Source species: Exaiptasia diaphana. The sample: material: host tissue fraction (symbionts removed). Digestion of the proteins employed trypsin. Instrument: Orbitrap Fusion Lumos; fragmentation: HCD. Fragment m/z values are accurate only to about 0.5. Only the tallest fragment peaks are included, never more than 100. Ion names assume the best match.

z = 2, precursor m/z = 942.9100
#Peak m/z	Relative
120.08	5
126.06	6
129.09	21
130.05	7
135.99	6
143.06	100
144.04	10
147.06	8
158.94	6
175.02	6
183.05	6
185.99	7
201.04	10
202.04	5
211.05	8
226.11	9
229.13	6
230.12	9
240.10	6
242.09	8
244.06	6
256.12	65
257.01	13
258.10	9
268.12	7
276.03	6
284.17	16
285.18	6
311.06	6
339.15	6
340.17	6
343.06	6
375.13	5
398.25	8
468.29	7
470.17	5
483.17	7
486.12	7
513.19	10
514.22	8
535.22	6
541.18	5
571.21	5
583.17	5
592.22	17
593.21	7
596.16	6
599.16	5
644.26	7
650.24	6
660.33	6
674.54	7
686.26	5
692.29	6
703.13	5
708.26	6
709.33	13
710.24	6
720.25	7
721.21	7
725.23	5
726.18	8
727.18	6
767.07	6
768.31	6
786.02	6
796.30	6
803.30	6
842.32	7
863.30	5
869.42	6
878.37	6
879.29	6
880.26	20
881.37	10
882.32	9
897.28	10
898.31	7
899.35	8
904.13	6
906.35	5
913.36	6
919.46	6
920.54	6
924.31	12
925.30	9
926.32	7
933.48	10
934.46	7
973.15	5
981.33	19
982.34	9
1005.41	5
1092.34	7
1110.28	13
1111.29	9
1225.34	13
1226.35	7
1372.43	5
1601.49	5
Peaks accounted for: imm(F) 120.08 | y1-H2O 129.09 | a1 143.06 | y1 147.06 | a2 256.12 | y2 276.03 | b2 284.17 | y3 375.13 | b3 398.25 | b4 513.19 | y4 535.22 | y5 592.22 | y5 isotope 593.21 | b5 660.33 | y6 720.25 | y7-NH3 863.30 | y7 880.26 | y7 isotope 881.37 | y8 981.33 | y8 isotope 982.34 | b8 1005.41 | y9-H2O 1092.34 | y9 1110.28 | y9 isotope 1111.29 | y10 1225.34 | y10 isotope 1226.35 | y11 1372.43 | y13 1601.49
Proposed peptides:
#1 [Carbamidomethyl]-ILNDFDETC[Carbamidomethyl]QGC[Carbamidomethyl]VEK, 70%
Neutral mass: 1883.805 Da